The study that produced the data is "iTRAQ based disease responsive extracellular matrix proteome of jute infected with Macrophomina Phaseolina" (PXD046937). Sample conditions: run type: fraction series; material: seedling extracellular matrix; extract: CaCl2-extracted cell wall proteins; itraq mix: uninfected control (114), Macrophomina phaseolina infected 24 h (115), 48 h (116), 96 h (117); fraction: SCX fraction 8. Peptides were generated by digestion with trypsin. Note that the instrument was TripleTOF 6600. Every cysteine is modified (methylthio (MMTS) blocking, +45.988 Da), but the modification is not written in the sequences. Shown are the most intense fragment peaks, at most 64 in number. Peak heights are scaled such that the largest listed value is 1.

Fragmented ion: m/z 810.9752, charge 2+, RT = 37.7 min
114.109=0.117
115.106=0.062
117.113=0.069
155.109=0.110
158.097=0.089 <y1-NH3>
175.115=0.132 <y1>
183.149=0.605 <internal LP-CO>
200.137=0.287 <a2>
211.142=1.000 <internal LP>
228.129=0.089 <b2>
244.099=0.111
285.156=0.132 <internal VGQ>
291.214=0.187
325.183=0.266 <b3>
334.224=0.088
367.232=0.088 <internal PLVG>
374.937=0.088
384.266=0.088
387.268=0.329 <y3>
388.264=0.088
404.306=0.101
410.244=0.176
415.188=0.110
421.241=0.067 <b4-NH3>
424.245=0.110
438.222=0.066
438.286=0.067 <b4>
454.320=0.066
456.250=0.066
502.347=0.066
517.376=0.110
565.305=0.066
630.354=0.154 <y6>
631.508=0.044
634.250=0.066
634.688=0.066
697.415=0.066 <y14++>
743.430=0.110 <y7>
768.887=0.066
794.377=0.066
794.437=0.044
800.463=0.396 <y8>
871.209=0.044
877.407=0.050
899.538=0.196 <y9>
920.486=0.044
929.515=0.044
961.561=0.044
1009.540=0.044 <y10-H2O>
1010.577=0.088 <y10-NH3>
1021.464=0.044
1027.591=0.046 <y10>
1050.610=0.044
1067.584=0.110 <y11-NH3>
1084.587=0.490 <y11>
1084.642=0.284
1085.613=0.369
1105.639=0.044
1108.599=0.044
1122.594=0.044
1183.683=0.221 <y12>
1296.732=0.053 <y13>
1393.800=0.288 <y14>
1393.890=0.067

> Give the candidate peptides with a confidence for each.
  NLPLVGQVGLGADLVR, probability 99%

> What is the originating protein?
Cupin type-1 domain-containing protein (COLO4_18435, A0A1R3J929), residues 214 to 229.

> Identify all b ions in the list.
b2, b3 and b4.

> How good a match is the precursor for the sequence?
Theory gives m/z 810.9752; the error is then 0.0 ppm.

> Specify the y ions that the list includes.
y1, y3, y6, y7, y8, y9, y10, y11, y12, y13 and y14.